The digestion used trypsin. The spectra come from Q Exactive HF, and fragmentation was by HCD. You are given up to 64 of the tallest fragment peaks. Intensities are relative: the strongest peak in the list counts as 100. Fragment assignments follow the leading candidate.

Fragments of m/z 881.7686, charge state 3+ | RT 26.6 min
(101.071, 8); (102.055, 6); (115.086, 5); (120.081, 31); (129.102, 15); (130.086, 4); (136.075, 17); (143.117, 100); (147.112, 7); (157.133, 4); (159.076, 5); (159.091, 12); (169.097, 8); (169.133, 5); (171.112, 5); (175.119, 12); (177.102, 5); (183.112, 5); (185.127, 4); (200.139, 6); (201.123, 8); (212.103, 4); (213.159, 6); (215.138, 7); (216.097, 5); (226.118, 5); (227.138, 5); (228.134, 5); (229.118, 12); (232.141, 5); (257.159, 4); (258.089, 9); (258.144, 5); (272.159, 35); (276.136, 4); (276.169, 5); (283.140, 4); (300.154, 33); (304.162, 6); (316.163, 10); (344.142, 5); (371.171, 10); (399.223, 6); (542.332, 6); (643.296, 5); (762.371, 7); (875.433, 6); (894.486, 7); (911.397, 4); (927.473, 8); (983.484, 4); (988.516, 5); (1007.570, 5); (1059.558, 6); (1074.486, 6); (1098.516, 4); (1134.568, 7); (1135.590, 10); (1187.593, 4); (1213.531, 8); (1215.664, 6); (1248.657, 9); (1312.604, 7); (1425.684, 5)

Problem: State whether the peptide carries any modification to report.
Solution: Yes. Mods: carbamidomethylation on the N-terminus.

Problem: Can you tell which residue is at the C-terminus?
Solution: That is lysine (K).

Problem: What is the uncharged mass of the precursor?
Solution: Neutral mass: 2642.284 Da; formula: (m/z − 1.00728) × 3.

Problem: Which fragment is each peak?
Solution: 147.11 [y1]; 983.48 [y8]; 1098.52 [y9]; 1213.53 [y10]; 1312.60 [y11]; 1425.68 [y12]; 927.47 [y16++]; 171.11 [b1]; 300.15 [b2]; 399.22 [b3]; 643.30 [b5]; 129.10 [y1-H2O]; 130.09 [y1-NH3]; 257.16 [y2-H2O]; 258.14 [y2-NH3]; 143.12 [a1]; 272.16 [a2]; 169.10 [int PA]; 201.12 [int EV-CO]; 213.16 [int LV]; 229.12 [int EV]; 316.16 [int FPA]; 344.14 [int VED]; 542.33 [int PAFIL]; 101.07 [imm Q]; 102.06 [imm E]; 120.08 [imm F]

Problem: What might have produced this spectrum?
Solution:
1. (cam)-IEVEDFPAFILVDDKGNDFFQK 85%